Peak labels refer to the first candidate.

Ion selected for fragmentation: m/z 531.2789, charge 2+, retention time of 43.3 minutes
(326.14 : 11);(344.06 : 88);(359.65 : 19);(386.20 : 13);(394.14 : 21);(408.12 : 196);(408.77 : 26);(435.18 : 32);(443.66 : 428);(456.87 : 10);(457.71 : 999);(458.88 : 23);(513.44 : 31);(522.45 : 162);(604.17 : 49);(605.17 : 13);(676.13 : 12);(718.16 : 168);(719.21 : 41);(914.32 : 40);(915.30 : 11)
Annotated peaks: y3 +PVE at 344.06; b4 at 604.17; b5 +N at 718.16; b7 +PV at 914.32; precursor-H2O++ at 522.45; b5 iso1 at 719.21; b7 iso1 at 915.30
Proposed peptide: [TMT6plex]-GVAM[Oxidation]NPVE 99%
Modified residues: a TMT 6/10/11-plex tag on the N-terminus and oxidation on M4
Elemental formula: C42[13C]4H77N10[15N]O15S
Mass error: +0.6 ppm
Matched intensity: 23%
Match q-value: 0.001
Protein match: Large ribosomal subunit protein uL2 (RPL8, P62917)
Precursor neutral mass: 1060.543 Da
Cleavage: one end was not made by the enzyme
Residues the ladder does not order: G1-M4, P6-V7

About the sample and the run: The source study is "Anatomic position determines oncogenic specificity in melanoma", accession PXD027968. The sample analysed here came from Homo sapiens. Experimental condition: strain: WM3918; material: melanoma cells; genotype: CRKL overexpression; extract: anti-V5 immunoprecipitation; multiplexed groups: V5-tagged CRKL bait (6 replicates) and untagged CRKL control (5 replicates). Cleaved with trypsin. Instrument used: Orbitrap Fusion Lumos. Fragmentation used: CID. MS2 resolution: low (0.5 m/z tolerance).